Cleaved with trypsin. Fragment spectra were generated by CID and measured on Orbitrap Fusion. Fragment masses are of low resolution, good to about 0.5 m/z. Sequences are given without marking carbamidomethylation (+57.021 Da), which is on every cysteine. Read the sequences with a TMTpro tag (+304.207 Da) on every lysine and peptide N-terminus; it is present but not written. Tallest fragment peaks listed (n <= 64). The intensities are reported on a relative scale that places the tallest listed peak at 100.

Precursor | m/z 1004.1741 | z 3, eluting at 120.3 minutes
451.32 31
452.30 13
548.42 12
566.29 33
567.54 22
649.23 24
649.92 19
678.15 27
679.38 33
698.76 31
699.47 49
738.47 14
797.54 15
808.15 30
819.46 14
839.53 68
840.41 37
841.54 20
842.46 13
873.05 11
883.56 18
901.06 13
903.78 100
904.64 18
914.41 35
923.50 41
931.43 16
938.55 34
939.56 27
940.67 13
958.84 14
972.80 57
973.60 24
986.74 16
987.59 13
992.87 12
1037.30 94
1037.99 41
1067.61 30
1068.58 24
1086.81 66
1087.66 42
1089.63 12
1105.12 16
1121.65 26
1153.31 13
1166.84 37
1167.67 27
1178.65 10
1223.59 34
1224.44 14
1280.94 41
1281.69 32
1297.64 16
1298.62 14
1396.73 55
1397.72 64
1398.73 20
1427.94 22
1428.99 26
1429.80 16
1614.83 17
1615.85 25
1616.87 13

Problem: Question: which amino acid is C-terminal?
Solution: Lysine, K.

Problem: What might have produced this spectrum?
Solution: RNEDEEGYVPTSYVEVCLDK (high, 99%)

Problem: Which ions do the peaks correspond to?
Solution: 451.32 y1, 452.30 y1 isotope, 548.42 y2-H2O, 566.29 y2, 649.23 b8++, 679.38 y3, 698.76 b9++, 738.47 b10-H2O++, 808.15 y11++, 819.46 b4, 839.53 y4, 840.41 y4 isotope, 931.43 b5-NH3, 938.55 y5, 972.80 b14++, 1037.30 b15++, 1067.61 y6, 1068.58 y6 isotope, 1086.81 b16++, 1166.84 b17++ or y7, 1280.94 b19++, 1297.64 b8, 1298.62 b8 isotope, 1396.73 b9, 1614.83 y11

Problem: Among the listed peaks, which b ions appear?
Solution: b4, b8, b9, b14, b15, b16 and b19.